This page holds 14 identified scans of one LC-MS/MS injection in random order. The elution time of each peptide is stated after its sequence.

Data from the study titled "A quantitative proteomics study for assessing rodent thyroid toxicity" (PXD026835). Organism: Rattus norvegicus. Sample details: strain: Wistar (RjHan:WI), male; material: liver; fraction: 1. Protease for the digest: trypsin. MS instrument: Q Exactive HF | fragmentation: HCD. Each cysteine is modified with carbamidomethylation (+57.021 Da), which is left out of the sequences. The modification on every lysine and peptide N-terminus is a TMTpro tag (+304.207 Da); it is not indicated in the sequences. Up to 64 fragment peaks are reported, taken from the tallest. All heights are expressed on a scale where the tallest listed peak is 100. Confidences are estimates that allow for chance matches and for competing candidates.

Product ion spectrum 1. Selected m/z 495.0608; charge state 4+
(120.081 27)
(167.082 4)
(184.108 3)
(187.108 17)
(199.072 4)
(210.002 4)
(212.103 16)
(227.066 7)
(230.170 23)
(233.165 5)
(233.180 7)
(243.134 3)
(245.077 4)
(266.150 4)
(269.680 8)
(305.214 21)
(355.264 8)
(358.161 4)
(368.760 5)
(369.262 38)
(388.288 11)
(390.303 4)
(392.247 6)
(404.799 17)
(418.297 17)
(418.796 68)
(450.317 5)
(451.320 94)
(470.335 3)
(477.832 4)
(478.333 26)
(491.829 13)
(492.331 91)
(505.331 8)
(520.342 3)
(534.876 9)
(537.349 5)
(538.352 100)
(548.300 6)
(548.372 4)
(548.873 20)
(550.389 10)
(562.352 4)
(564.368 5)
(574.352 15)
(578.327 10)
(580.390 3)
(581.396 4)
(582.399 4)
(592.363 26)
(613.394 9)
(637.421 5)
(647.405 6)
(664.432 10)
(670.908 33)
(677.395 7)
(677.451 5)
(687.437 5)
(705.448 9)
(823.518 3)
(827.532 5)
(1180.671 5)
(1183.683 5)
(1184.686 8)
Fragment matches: 538.352 (y2) | 451.320 (y1) | 492.331 (b3^2) | 418.796 (b2^2) | 369.262 (b1^2) | 670.908 (b6^2) | 120.081 (imm(F)) | 305.214 (whole tag) | 548.873 (b4^2) | 187.108 (VS internal) | 613.394 (b5^2) | 269.680 (y2^2) | 227.066 (ED-H2O internal) | 637.421 (y3) | 245.077 (ED internal) | 358.161 (IED internal) | 243.134 (IE internal) | 520.342 (y2-H2O)
Possible sequences:
1. KVFIEDVSK 99%
RT (min): 69.2

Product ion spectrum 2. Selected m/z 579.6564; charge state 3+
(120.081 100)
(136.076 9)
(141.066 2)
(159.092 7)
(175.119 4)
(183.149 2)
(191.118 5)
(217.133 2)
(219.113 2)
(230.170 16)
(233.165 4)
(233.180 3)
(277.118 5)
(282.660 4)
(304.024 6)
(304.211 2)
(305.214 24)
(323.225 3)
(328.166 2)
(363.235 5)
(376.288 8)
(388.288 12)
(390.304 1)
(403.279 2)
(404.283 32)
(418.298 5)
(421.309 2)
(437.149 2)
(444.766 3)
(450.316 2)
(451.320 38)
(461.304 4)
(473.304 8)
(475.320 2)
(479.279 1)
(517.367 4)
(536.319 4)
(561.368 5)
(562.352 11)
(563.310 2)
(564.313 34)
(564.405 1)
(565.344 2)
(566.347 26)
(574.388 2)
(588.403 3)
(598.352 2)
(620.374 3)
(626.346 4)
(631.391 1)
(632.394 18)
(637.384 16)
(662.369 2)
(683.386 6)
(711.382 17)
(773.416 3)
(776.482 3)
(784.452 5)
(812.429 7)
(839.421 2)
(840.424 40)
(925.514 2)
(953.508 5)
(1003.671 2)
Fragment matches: 120.081 (imm(F)) | 840.424 (b4) | 451.320 (y1) | 564.313 (b2) | 404.283 (b1) | 566.347 (y2) | 305.214 (whole tag) | 711.382 (b3) | 637.384 (y3) | 376.288 (a1) | 812.429 (a4) | 683.386 (a3) | 953.508 (b5) | 191.118 (FA-CO internal) | 277.118 (FE internal) | 784.452 (y4) | 536.319 (a2) | 219.113 (FA internal) | 925.514 (a5) | 437.149 (CFE internal)
Possible sequences:
1. VCFELFADK 99%
RT (min): 96.5

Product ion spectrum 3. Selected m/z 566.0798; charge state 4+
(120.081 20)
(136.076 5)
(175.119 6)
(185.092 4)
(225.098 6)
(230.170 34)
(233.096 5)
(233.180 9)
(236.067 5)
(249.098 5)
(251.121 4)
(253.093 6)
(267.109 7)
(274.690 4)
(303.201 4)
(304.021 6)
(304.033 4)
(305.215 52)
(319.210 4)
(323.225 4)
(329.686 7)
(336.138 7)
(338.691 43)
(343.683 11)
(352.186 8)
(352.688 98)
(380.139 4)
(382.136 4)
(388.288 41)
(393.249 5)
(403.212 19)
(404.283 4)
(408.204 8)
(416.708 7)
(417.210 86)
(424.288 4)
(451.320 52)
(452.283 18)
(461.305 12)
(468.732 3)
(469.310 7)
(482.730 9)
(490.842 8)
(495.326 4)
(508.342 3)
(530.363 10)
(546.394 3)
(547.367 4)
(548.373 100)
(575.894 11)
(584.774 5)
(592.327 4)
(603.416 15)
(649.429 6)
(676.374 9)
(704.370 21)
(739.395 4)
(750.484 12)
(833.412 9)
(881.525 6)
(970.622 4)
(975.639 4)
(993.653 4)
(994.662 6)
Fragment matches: 548.373 (y2) | 352.688 (b3^2) | 417.210 (b4^2) | 305.215 (whole tag) | 451.320 (y1) | 704.370 (b3) | 120.081 (imm(F)) | 452.283 (b1) | 603.416 (GLK internal) | 750.484 (FGLK internal) | 575.894 (y5^2) | 343.683 (b3-H2O^2) | 530.363 (y2-H2O) | 833.412 (b4) | 676.374 (a3) | 482.730 (b5^2) | 408.204 (b4-H2O^2) | 490.842 (y3^2) | 267.109 (HE internal) | 336.138 (MFG internal) | 253.093 (DH internal) | 225.098 (DH-CO internal) | 649.429 (y6^2) | 249.098 (HE-H2O internal) | 584.774 (b7^2) | 424.288 (a1) | 274.690 (y2^2) | 382.136 (DHE internal) | 546.394 (LK internal)
Possible sequences:
1. FDHEMFGLKPK 99%
RT (min): 73.1

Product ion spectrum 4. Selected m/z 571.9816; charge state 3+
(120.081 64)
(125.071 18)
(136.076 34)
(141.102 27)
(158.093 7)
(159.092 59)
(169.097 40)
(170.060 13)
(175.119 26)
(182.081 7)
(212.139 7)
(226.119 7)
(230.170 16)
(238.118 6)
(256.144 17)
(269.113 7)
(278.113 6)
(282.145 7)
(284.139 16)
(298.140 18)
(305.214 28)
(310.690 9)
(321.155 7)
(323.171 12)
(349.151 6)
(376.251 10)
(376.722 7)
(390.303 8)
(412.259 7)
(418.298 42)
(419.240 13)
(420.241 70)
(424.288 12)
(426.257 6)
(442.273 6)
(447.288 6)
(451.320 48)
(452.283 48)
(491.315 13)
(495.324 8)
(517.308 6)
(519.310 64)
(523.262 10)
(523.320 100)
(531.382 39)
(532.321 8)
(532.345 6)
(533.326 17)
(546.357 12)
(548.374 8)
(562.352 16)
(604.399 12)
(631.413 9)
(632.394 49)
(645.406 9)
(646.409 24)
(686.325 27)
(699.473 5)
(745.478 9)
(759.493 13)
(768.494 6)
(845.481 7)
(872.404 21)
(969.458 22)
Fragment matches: 420.241 (b1) | 519.310 (b2) | 159.092 (imm(W)) | 632.394 (b3) | 136.076 (imm(Y)) | 305.214 (whole tag) | 686.325 (y5) | 175.119 (y1) | 969.458 (y7) | 872.404 (y6) | 491.315 (a2) | 604.399 (a3) | 523.262 (y4) | 745.478 (b4) | 158.093 (y1-NH3) | 321.155 (y2-NH3) | 349.151 (YNA internal)
Possible sequences:
1. DVLLPWYNAYR 99%
RT (min): 100.6

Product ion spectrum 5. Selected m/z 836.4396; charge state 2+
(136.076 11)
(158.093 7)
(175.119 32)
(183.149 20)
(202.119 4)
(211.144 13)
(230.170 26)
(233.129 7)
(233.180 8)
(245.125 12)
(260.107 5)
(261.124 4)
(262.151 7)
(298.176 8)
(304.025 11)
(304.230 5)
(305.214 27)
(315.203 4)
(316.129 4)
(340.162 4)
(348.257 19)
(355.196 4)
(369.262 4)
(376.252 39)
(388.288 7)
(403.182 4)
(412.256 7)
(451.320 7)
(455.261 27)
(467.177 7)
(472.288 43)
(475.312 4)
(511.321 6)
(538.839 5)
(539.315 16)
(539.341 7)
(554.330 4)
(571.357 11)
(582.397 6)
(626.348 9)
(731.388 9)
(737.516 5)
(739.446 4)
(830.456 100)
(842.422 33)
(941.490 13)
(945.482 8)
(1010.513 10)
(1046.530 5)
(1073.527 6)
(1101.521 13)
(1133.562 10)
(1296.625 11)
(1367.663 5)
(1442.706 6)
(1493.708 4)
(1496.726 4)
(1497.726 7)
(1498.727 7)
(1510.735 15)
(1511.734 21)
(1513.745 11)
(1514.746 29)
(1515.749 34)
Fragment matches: 830.456 (y7) | 472.288 (y4) | 376.252 (b1) | 842.422 (b5) | 175.119 (y1) | 455.261 (y4-NH3) | 305.214 (whole tag) | 183.149 (PI-CO internal) | 348.257 (a1) | 539.315 (b2) | 211.144 (PI internal) | 941.490 (b6) | 1101.521 (b7) | 245.125 (y2-NH3) | 1296.625 (y11) | 571.357 (y5) | 136.076 (imm(Y)) | 1133.562 (y10) | 731.388 (y6) | 626.348 (b3) | 298.176 (PIS internal) | 945.482 (y8) | 158.093 (y1-NH3) | 262.151 (y2) | 467.177 (YSTD internal) | 511.321 (a2) | 1073.527 (a7) | 1046.530 (y9) | 260.107 (VC internal) | 554.330 (y5-NH3) | 403.182 (STDV internal)
Possible sequences:
1. AYSTDVCVPISR 99%
RT (min): 64.6

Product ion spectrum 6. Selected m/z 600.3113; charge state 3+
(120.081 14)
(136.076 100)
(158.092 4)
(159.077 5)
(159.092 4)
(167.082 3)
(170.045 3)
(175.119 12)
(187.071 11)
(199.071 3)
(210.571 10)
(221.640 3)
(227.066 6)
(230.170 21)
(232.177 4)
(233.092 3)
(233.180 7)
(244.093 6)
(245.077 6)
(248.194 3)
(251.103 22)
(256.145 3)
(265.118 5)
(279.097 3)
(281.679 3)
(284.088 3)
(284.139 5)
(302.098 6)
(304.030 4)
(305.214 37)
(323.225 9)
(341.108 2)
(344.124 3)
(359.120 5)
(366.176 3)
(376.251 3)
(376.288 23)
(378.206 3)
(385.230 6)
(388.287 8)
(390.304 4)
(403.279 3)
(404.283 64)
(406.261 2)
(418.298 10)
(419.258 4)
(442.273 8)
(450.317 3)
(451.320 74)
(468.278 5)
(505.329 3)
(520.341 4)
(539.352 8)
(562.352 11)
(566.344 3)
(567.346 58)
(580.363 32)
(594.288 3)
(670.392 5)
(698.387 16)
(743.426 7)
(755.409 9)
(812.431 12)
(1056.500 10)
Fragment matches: 136.076 (imm(Y)) | 451.320 (y1) | 404.283 (b1) | 567.346 (b2) | 305.214 (whole tag) | 580.363 (y2) | 376.288 (a1) | 251.103 (DY-CO internal) | 698.387 (b3) | 812.431 (b5) | 562.352 (y2-H2O) | 187.071 (GE internal) | 1056.500 (b7) | 755.409 (b4) | 539.352 (a2) | 743.426 (y3) | 244.093 (GGE internal) | 245.077 (ED internal) | 227.066 (ED-H2O internal) | 302.098 (GED internal) | 159.077 (GE-CO internal) | 359.120 (GGED internal) | 670.392 (a3) | 284.088 (GED-H2O internal) | 281.679 (y2-H2O^2) | 279.097 (DY internal)
Possible sequences:
1. VYMGGEDYEK 99%
RT (min): 65.0

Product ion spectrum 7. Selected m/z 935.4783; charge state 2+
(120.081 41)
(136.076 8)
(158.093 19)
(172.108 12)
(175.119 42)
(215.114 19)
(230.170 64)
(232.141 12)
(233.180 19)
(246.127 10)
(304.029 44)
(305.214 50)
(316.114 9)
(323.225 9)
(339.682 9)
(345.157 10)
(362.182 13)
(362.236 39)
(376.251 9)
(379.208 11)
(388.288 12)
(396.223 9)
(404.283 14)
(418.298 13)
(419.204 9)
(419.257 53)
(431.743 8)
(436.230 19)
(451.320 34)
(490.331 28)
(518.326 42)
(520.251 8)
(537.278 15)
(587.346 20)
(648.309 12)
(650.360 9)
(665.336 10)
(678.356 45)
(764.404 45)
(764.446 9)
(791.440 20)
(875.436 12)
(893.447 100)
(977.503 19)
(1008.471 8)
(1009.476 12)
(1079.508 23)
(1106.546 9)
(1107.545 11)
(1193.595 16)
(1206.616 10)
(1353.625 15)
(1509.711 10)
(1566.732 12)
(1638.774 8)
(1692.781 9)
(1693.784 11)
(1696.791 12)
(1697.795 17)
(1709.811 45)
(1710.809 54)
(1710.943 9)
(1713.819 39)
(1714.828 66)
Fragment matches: 893.447 (y8) | 419.257 (b2) | 305.214 (whole tag) | 678.356 (b4) | 764.404 (y7) | 175.119 (y1) | 518.326 (b3) | 120.081 (imm(F)) | 362.236 (b1) | 490.331 (a3) | 1079.508 (y10) | 791.440 (b5) | 158.093 (y1-NH3) | 215.114 (y2-NH3) | 977.503 (b7) | 436.230 (y4) | 537.278 (y5) | 362.182 (y3-NH3) | 232.141 (y2) | 875.436 (y8-H2O) | 648.309 (y6-NH3) | 379.208 (y3) | 1107.545 (b8+i) | 665.336 (y6) | 345.157 (CIA internal) | 1106.546 (b8) | 419.204 (y4-NH3) | 650.360 (a4) | 316.114 (ADE internal) | 1008.471 (y9) | 520.251 (y5-NH3)
Possible sequences:
1. GGVCIADEVQTGFGR 99%
RT (min): 76.4

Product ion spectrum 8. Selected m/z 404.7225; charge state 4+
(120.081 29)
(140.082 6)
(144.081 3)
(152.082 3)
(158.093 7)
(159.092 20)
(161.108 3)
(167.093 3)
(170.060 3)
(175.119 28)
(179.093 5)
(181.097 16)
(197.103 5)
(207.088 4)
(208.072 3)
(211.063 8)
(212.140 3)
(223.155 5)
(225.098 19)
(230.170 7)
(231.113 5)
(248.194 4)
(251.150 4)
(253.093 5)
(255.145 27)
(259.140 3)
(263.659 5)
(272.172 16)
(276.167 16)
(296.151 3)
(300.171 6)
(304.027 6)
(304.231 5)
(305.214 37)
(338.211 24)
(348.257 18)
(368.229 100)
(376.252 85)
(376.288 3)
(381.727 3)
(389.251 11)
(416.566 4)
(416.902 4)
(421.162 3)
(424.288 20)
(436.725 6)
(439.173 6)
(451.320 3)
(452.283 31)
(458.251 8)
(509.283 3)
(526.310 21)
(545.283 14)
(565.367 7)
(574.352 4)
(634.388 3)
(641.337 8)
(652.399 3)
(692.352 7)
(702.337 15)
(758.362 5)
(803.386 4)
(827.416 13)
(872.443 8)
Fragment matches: 305.214 (whole tag) | 452.283 (b1) | 120.081 (imm(F)) | 175.119 (y1) | 255.145 (y4-NH3^2) | 526.310 (y4) | 159.092 (imm(W)) | 424.288 (a1) | 276.167 (y2) | 827.416 (y6) | 389.251 (y3) | 641.337 (y5) | 158.093 (y1-NH3) | 565.367 (b2) | 439.173 (HWD internal) | 263.659 (y4^2) | 259.140 (y2-NH3) | 652.399 (b3) | 634.388 (b3-H2O) | 509.283 (y4-NH3)
Possible sequences:
1. FLSHWDHITR 99%
RT (min): 63.7

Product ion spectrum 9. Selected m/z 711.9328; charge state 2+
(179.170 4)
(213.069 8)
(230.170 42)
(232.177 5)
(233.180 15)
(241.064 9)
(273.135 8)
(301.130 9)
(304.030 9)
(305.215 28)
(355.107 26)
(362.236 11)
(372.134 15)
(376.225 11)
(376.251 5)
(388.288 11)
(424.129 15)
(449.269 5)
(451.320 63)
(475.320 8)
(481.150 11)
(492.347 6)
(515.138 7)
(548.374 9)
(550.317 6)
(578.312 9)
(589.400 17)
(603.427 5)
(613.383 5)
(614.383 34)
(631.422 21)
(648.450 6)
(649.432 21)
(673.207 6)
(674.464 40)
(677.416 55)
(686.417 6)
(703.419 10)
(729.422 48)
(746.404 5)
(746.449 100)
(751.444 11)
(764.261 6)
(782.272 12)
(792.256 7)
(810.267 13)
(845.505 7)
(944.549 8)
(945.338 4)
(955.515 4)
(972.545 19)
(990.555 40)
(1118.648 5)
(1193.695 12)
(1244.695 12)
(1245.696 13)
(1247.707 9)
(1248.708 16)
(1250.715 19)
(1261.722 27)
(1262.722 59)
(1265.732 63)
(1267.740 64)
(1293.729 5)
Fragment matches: 746.449 (b4) | 451.320 (y1) | 677.416 (y3) | 729.422 (b4-NH3) | 305.215 (whole tag) | 631.422 (b3) | 972.545 (b6) | 362.236 (b1) | 703.419 (prec-NH3^2) | 944.549 (a6) | 475.320 (b2) | 603.427 (a3) | 955.515 (b6-NH3)
Possible sequences:
1. GLRDPEK 95%
RT (min): 36.6

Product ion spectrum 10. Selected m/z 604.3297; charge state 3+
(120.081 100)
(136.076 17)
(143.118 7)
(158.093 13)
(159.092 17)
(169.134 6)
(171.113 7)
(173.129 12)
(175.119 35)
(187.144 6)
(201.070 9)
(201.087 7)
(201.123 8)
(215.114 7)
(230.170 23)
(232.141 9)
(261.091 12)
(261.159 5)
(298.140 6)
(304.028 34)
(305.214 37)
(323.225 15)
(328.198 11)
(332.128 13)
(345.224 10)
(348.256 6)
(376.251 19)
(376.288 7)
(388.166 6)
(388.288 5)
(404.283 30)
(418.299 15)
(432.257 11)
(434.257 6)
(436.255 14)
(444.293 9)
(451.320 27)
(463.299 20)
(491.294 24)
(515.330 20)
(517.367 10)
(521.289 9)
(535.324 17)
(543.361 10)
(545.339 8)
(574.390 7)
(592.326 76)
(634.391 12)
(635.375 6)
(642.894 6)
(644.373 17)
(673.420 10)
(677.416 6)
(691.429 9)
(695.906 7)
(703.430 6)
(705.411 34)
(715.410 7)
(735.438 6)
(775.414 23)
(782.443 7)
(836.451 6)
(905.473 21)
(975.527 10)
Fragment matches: 592.326 (b3) | 305.214 (whole tag) | 175.119 (y1) | 705.411 (b4) | 775.414 (y7) | 905.473 (b6-H2O) | 515.330 (y5) | 376.251 (b1) | 644.373 (y6) | 332.128 (MEA internal) | 158.093 (y1-NH3) | 328.198 (y3-NH3) | 345.224 (y3) | 975.527 (y9) | 444.293 (y4) | 232.141 (y2) | 215.114 (y2-NH3) | 836.451 (b5) | 677.416 (a4) | 348.256 (a1)
Possible sequences:
1. ATDLMSIMEAVLGR 99%
RT (min): 124.8

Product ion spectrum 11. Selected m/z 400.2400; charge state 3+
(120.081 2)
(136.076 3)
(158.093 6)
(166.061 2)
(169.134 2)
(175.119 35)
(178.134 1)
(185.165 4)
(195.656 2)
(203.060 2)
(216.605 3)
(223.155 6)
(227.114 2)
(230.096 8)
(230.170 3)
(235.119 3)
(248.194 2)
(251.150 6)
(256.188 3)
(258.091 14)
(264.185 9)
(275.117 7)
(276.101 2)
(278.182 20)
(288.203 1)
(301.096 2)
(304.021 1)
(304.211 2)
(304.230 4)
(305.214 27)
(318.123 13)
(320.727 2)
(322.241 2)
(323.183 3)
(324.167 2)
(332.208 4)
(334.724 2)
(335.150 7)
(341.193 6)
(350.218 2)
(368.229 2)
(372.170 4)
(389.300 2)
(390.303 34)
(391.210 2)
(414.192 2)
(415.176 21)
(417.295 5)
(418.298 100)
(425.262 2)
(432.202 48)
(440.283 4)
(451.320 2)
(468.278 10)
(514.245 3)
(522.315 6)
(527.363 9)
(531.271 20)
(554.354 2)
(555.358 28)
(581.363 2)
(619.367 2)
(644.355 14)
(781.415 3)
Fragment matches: 418.298 (b1) | 432.202 (y3) | 175.119 (y1) | 390.303 (a1) | 555.358 (b2) | 305.214 (whole tag) | 415.176 (y3-NH3) | 278.182 (b2^2) | 531.271 (y4) | 644.355 (y5) | 258.091 (PC internal) | 318.123 (y2-NH3) | 527.363 (a2) | 230.096 (PC-CO internal) | 335.150 (y2) | 158.093 (y1-NH3) | 223.155 (HL-CO internal) | 251.150 (HL internal) | 216.605 (y3^2) | 781.415 (y6) | 514.245 (y4-NH3) | 334.724 (b3^2) | 391.210 (y6^2) | 414.192 (y3-H2O) | 350.218 (HLV internal)
Possible sequences:
1. IHLVPCR 99%
RT (min): 44.4

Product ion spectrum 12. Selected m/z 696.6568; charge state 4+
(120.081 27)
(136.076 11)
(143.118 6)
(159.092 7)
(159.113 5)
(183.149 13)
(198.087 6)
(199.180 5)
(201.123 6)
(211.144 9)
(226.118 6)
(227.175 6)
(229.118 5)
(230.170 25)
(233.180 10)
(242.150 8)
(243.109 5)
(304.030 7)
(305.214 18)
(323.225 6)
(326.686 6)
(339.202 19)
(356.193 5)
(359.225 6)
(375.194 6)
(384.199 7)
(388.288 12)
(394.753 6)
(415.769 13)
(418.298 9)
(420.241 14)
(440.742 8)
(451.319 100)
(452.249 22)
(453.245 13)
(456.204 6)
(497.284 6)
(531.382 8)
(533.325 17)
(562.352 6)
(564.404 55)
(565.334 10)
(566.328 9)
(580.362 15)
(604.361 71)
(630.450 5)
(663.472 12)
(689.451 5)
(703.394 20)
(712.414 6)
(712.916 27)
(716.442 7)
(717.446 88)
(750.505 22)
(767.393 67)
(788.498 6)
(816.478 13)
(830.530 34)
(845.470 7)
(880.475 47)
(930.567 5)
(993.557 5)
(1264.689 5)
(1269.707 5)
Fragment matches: 451.319 (y1) | 717.446 (b4) | 604.361 (b3) | 830.530 (b5) | 712.916 (y7^2) | 305.214 (whole tag) | 533.325 (b2) | 580.362 (y2) | 420.241 (b1) | 845.470 (PAEKD internal) | 562.352 (y2-H2O) | 689.451 (a4)
Possible sequences:
1. DLAILLGMLDPAEKDEK 99%
RT (min): 116.5

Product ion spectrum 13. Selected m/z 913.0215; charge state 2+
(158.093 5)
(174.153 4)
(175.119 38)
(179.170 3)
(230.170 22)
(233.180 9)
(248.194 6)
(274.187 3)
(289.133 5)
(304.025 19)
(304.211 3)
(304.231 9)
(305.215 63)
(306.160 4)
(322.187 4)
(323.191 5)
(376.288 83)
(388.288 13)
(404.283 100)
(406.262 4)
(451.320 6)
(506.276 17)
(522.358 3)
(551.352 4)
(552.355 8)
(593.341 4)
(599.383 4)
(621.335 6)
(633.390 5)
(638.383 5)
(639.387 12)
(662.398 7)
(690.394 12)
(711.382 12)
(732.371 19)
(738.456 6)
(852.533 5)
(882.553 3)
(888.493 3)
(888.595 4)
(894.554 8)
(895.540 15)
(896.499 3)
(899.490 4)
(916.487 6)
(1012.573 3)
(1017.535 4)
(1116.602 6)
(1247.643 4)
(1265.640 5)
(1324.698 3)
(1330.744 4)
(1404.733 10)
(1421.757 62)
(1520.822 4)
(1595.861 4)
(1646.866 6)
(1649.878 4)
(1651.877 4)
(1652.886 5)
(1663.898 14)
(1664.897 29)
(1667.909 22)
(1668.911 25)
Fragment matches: 404.283 (b1) | 376.288 (a1) | 305.215 (whole tag) | 1421.757 (y9) | 175.119 (y1) | 732.371 (y6) | 506.276 (y4) | 690.394 (PCK internal) | 711.382 (y9^2) | 1404.733 (y9-NH3) | 916.487 (PCKPE internal) | 158.093 (y1-NH3) | 289.133 (y2-NH3) | 593.341 (CK internal) | 1017.535 (PCKPET internal) | 306.160 (y2) | 1324.698 (y8)
Possible sequences:
1. VPCKPETVMR 99%
RT (min): 52.2

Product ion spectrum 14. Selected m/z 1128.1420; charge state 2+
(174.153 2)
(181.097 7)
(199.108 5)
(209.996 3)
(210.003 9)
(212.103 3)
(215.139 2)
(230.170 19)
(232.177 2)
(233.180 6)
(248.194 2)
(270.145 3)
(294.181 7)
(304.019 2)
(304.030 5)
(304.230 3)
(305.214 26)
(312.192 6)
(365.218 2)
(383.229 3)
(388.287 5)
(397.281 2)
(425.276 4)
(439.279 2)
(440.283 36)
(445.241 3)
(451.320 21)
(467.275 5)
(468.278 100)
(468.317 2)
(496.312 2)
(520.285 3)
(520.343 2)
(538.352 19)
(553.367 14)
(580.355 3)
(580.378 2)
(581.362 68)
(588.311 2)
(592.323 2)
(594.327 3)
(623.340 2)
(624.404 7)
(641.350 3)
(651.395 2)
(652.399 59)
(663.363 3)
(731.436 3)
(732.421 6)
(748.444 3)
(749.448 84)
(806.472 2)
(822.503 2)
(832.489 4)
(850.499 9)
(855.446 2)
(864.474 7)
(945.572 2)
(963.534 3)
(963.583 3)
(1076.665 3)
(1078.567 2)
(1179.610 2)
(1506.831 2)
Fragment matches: 468.278 (b1) | 749.448 (b4) | 581.362 (b2) | 652.399 (b3) | 440.283 (a1) | 305.214 (whole tag) | 451.320 (y1) | 538.352 (y2) | 553.367 (a2) | 850.499 (b5) | 624.404 (a3) | 864.474 (y5) | 294.181 (PTI-H2O internal) | 181.097 (PT-H2O internal) | 312.192 (PTI internal) | 732.421 (y4-NH3) | 199.108 (PT internal) | 832.489 (b5-H2O) | 425.276 (PTIL internal) | 963.534 (y6) | 641.350 (PTILTD internal) | 270.145 (APT internal) | 212.103 (PN internal) | 963.583 (b6) | 731.436 (b4-H2O) | 1076.665 (b7) | 383.229 (IAPT internal) | 822.503 (a5) | 1506.831 (b11) | 945.572 (b6-H2O) | 1078.567 (y7) | 215.139 (TI internal) | 1179.610 (y8) | 520.343 (y2-H2O)
Possible sequences:
1. YIAPTILTDVDPNSK 99%
RT (min): 94.4